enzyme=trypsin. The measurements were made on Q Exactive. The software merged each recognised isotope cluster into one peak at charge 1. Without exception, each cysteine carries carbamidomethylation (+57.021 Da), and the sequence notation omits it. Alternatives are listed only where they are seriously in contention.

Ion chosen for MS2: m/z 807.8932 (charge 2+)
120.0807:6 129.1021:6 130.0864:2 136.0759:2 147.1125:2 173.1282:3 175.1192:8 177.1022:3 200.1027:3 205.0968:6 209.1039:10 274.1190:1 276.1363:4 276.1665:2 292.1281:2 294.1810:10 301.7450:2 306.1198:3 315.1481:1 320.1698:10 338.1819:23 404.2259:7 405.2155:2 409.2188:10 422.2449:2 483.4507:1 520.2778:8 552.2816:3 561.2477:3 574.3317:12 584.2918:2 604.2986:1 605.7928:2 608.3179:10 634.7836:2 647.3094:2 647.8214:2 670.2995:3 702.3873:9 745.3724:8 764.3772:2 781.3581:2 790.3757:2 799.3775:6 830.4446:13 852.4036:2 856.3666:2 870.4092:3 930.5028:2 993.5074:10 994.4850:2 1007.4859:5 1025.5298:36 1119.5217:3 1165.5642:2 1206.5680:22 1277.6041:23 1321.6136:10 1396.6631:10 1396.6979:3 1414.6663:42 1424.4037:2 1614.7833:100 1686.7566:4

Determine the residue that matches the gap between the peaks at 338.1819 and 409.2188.
Gap of 71.0369 observed, consistent with residue mass 71.0371 for alanine (A).

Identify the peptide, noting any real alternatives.
SLHASCTIHWQFK
Reliability: almost certain, 99%
Alternative assignments: none

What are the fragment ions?
120.0807 (imm F); 129.1021 (y1-H2O); 130.0864 (y1-NH3); 147.1125 (y1); 173.1282 (a2); 209.1039 (internal HA); 276.1363 (internal QF); 294.1810 (y2); 320.1698 (b3-H2O); 338.1819 (b3); 404.2259 (y3-H2O); 405.2155 (y3-NH3); 409.2188 (b4); 422.2449 (y3); 608.3179 (y4); 745.3724 (y5); 764.3772 (y12(2+)); 799.3775 (parent-NH3(2+)); 852.4036 (b8-H2O); 870.4092 (b8); 1206.5680 (y9); 1277.6041 (y10); 1321.6136 (b11); 1396.6631 (y11-H2O); 1414.6663 (y11); 1614.7833 (parent)